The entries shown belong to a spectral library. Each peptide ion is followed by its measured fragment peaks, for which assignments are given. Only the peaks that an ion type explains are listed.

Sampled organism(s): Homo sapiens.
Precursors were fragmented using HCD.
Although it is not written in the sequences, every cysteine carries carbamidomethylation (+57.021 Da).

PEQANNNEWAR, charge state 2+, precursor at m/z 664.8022
175.119 43 y1
199.108 60 a2
227.103 78 b2
246.156 38 y2
355.161 49 b3
426.200 11 b4
432.236 40 y3
540.241 14 b5
542.749 17 y9-H2O(2+)
561.270 12 y4
675.322 20 y5
789.368 34 y6
903.410 60 y7
974.445 78 y8
1085.472 19 y9-NH3
1102.507 100 y9
1231.558 18 y10
Confidence in the match: 0.99

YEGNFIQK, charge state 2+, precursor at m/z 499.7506
120.081 8 imm(F)
129.103 11 y1-H2O
130.086 7 y1-NH3
136.076 100 imm(Y)
147.113 8 y1
172.071 3 int GN
242.150 2 int IQ
257.160 7 y2-H2O
258.145 18 y2-NH3
265.118 46 a2
275.172 11 y2
293.113 10 b2
319.139 16 int GNF
388.255 7 y3
432.224 6 int GNFI
535.322 5 y4
649.369 2 y5
706.388 42 y6
817.420 7 y7-H2O
835.430 15 y7
Confidence in the match: 0.99

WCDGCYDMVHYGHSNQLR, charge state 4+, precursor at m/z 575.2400
110.072 40 imm(H)
136.076 47 imm(Y)
159.092 33 imm(W)
175.120 22 y1
237.136 10 int VH
279.099 11 int YD
301.131 14 int HY
371.187 14 y9(3+)
377.702 11 y6(2+)
406.215 9 y7(2+)
416.263 10 y3
487.746 30 y8(2+)
530.307 17 y4
556.275 100 y9(2+)
605.810 42 y10(2+)
617.339 47 y5
728.843 62 y12(2+)
754.404 29 y6
810.375 76 y13(2+)
811.414 93 y7
890.392 22 y14(2+)
974.484 74 y8
1111.543 33 y9
Confidence in the match: 0.99

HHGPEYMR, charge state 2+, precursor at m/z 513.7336
104.053 2 imm(M)
110.072 71 imm(H)
158.092 3 y1-NH3
167.092 2 int HG-CO
175.119 10 y1
195.088 10 int HG
247.131 14 a2
275.126 46 b2
284.124 2 int GPE
289.133 2 y2-NH3
314.137 6 b3-H2O
332.147 3 b3
436.198 2 y7-H2O(2+)
445.204 62 y7(2+)
452.197 1 y3-NH3
469.225 5 y3
504.728 6 precursor-H2O(2+)
695.320 21 y5
721.304 2 b6
735.313 4 y6-NH3
752.341 100 y6
889.400 24 y7
Confidence in the match: 0.99